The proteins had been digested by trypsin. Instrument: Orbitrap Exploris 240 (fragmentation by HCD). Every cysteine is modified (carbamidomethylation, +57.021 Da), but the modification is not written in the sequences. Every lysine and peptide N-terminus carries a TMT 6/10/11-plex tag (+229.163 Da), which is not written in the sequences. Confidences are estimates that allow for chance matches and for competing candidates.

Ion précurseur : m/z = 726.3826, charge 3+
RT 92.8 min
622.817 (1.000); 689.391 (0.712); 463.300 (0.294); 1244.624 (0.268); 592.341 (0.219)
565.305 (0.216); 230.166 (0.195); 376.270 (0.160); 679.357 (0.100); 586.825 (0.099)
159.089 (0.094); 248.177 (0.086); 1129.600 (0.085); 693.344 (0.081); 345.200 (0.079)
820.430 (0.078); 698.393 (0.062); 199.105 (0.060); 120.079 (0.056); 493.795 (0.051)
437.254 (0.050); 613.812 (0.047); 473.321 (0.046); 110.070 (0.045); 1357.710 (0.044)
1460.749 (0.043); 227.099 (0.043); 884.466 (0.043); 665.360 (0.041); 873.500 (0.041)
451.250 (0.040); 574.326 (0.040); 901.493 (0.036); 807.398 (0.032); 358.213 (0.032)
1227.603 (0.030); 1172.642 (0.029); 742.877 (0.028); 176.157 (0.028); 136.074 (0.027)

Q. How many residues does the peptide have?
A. Residue count: 14.

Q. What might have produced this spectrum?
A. RELSWLDDLMPESK
Reliability: 99%

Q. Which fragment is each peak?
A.
159.089  W immonium
199.105  internal PE-CO
227.099  internal PE
230.166  whole tag
345.200  y4++
358.213  b4++
376.270  y1
451.250  b5++
463.300  y2
565.305  b7++
574.326  y3-H2O
592.341  y3
613.812  b8-H2O++
622.817  b8++
679.357  b9++
689.391  y4
698.393  b4-NH3
820.430  y5
873.500  a5
884.466  b5-NH3
901.493  b5
1129.600  b7
1227.603  b8-NH3
1244.624  b8
1357.710  b9

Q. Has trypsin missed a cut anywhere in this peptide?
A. 1 skipped, after R1.